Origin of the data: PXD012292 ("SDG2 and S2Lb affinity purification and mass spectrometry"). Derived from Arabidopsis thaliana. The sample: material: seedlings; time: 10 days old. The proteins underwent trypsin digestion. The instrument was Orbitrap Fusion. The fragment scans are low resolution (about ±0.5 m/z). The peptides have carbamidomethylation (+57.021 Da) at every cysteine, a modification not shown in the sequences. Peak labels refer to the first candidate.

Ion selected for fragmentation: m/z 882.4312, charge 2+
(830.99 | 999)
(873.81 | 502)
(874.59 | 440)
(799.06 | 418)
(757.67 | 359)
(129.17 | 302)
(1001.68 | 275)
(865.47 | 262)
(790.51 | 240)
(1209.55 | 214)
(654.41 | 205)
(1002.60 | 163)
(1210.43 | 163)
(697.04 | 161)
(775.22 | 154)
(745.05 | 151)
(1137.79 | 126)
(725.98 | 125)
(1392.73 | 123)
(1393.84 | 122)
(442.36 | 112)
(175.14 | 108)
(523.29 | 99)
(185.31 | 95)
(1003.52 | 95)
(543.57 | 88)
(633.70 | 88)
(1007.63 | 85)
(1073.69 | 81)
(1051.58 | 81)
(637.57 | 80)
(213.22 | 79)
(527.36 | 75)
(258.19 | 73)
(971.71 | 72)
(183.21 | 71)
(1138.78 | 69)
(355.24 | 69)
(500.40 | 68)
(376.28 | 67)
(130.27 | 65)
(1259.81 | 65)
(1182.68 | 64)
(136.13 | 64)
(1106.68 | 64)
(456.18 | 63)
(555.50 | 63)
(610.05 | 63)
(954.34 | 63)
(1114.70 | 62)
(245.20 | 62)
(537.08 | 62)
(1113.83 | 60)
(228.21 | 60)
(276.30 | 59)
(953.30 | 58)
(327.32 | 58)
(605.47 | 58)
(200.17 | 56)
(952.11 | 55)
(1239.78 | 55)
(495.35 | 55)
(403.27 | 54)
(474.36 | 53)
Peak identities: 175.14 -> y1, 403.27 -> y3, 474.36 -> y4, 1007.63 -> y8, 1209.55 -> y10, 605.47 -> y10++, 725.98 -> y12++, 790.51 -> y13++, 185.31 -> b2, 442.36 -> b4, 555.50 -> b5, 757.67 -> b7, 527.36 -> a5, 873.81 -> p-H2O++, 1210.43 -> y10 M+1
Proposed sequence: ALEQLSDFEKEANNR
Probability correct: 0.99
Runners-up: none in contention
Formula: C74H118N22O28 | Matched intensity: 27% | Backbone bonds with an ion: 8 of 14 | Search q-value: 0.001 | From protein: Bifunctional TH2 protein, mitochondrial (TH2, F4KFT7) | Position in protein: 398-412 | Taxon: Arabidopsis thaliana | Measured neutral mass: 1762.848 Da